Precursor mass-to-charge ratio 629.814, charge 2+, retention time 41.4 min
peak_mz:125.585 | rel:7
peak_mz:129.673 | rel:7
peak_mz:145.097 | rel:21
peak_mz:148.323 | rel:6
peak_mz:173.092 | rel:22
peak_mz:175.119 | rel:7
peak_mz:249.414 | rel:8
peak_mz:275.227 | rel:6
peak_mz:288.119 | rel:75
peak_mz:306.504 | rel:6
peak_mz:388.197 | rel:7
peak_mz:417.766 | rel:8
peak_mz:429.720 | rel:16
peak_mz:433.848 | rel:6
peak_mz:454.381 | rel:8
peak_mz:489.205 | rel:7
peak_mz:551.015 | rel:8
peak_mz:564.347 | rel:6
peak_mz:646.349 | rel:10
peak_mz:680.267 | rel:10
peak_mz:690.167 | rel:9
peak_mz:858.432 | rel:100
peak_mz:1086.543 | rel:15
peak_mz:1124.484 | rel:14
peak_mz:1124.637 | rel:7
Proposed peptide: TADLPDELTQR - 90%
Formula: C52H87N15O21
Bonds covered: 5 of 10
Observed mass: 1257.613 Da
Order taken from the database: T1-A2, P5-D6, E7-Q10
Annotation: 858.43 -> y7, 288.12 -> b3, 173.09 -> b2, 145.10 -> a2, 429.72 -> y7 2+, 1086.54 -> y9, 646.35 -> y5, 175.12 -> y1

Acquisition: The digestion used trypsin. Acquired on Orbitrap Fusion with HCD.